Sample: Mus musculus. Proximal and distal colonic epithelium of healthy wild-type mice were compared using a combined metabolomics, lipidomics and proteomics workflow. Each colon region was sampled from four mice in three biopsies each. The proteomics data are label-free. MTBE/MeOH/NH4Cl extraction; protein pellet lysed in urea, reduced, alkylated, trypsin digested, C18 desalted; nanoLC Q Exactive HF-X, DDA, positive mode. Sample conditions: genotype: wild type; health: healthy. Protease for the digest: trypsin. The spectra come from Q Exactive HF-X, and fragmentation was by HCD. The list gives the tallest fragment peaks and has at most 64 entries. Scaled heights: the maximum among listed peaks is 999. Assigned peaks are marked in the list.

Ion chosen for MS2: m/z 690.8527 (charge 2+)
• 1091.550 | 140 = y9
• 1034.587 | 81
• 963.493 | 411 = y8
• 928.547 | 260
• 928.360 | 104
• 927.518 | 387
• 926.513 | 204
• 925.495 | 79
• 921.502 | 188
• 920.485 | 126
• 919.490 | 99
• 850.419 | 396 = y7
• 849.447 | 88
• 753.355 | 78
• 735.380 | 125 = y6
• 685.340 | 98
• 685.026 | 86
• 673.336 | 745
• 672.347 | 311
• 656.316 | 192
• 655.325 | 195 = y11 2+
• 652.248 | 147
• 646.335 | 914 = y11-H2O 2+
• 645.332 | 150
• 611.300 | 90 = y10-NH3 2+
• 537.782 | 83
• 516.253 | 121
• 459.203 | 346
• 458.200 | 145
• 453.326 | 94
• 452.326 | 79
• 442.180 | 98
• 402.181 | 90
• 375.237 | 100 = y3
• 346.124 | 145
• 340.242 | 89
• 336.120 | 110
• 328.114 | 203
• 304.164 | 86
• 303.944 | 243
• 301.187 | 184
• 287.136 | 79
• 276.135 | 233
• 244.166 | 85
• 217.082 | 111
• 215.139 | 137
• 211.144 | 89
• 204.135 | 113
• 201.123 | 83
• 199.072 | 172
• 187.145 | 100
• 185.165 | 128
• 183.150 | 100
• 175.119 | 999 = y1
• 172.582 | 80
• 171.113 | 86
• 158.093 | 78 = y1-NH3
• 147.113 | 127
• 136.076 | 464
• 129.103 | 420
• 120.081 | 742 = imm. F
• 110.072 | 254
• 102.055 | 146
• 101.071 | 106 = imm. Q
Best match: AAFQLDC[+57.0215]SILSR, 99%
Modified residues: carbamidomethylation on C7
Calculated monoisotopic mass: 1379.6867 Da
Intensity explained: 33%
Backbone bonds with an ion: 7 of 11
Neutral mass: 1379.691 Da